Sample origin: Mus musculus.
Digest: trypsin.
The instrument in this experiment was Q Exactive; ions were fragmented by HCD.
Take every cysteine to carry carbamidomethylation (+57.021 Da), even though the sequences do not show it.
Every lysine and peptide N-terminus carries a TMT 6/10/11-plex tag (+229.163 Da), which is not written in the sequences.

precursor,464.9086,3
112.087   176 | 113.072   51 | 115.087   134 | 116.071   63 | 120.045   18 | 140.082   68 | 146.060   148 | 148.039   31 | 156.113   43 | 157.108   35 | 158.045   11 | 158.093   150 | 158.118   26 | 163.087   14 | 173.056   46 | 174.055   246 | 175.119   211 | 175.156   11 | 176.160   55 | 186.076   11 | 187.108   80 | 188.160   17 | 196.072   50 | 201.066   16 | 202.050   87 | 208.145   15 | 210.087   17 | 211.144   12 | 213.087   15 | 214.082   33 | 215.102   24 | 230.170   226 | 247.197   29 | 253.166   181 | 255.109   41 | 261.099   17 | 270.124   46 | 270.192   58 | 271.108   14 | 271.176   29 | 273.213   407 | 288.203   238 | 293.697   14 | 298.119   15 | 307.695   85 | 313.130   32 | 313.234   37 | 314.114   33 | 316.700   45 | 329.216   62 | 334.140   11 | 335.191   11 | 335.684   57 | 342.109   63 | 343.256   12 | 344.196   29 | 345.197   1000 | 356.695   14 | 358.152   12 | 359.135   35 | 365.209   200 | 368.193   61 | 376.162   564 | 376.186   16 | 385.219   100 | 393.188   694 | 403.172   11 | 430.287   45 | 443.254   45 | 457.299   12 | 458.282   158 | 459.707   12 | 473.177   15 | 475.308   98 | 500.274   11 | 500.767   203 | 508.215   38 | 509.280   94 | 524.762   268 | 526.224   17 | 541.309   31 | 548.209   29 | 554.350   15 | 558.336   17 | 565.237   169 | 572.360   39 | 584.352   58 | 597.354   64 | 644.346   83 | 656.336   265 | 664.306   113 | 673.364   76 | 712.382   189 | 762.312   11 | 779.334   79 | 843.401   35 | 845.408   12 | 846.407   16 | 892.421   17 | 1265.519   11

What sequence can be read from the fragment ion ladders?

The 3+ precursor at m/z 464.9086 corresponds to a neutral mass of 1391.704 Da.

y series, C-terminal end first, starting from the mass of water plus a proton (19.018):
y1 175.119: +156.101 = R
y 393.188: +218.069 = maybe A + M(+15.99), or M + S; order not shown
y 508.215: +115.027 = D
y 565.237: +57.022 = G
y 664.306: +99.069 = V
y 779.334: +115.028 = D
Difference between MH+ and the last y ion: 613.38 = an open gap

b series, read from the N-terminus, beginning at a proton (1.007):
b1 345.197: +344.190 = D with the terminal +229.16
b2 458.282: +113.085 = L/I

The complement of y 779.334 lies 156.10 from b 458.282: R

These steps get as far as DLRDVGD<gap 218.069>R, leaving the gaps open. L is written for L/I.

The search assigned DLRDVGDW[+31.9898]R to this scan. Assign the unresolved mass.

Gap 218.069 -> W[+31.9898] (218.069)
Whole peptide: calculated 1391.700 Da, measured 1391.704.

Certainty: 90%
Peak assignments:
175.119 → y1
393.188 → y2
508.215 → y3
565.237 → y4
664.306 → y5
779.334 → y6
524.762 → y8++
345.197 → b1
458.282 → b2
307.695 → b3++
365.209 → b4++
443.254 → b6++
500.767 → b7++
157.108 → y1-H2O
158.093 → y1-NH3
376.162 → y2-NH3
548.209 → y4-NH3
762.312 → y6-NH3
459.707 → y7-NH3++
597.354 → b3-NH3
712.382 → b4-NH3
356.695 → b4-NH3++
430.287 → a2
173.056 → GD internal
187.108 → DV-CO internal
215.102 → DV internal
270.192 → LR internal
385.219 → LRD internal
112.087 → immonium R-NH3
230.170 → intact tag